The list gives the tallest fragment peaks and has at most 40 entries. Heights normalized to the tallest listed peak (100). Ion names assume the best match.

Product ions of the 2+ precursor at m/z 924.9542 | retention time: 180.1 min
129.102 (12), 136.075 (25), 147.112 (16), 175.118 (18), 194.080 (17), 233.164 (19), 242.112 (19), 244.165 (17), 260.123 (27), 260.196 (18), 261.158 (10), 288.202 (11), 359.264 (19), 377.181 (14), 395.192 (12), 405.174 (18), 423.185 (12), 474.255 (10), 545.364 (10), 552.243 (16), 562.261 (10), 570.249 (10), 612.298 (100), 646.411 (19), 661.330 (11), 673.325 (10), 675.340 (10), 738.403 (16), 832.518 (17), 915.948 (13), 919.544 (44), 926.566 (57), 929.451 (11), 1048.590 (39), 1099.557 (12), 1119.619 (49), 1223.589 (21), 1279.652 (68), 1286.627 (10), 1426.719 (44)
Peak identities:
- 147.112: y(1) +K
- 260.196: y(2) +L
- 359.264: y(3) +V
- 545.364: y(5) +SV
- 646.411: y(6) +T
- 832.518: y(8) +SV
- 919.544: y(9) +S
- 1048.590: y(10) +E
- 1119.619: y(11) +A
- 1279.652: y(12) +C[+57.0215]
- 1426.719: y(13) +F
- 260.123: b(3) +TGT
- 423.185: b(4) +Y
- 570.249: b(5) +F
- 129.102: y(1)-H2O
- 242.112: b(3)-H2O
- 405.174: b(4)-H2O
- 552.243: b(5)-H2O
- 395.192: a(4)
- 915.948: prec-H2O^2
- 136.075: imm. Y
Proposed sequence: TGTYFC[+57.0215]AESSVTSVVLK
Match probability: 99%
PTMs: carbamidomethylation on C6
Molecular formula: C81H129N19O28S
Mass error: -2.0 ppm
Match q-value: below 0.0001
Measured neutral mass: 1847.894 Da
Order taken from the database: T1-T3, S10-V11, S13-V14

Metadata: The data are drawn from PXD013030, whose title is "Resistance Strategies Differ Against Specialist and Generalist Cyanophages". Sample details: organism: Synechococcus; treatment: cyanophage infection. Digestion enzyme: trypsin. Tandem mass spectra were obtained on Q Exactive by means of HCD fragmentation.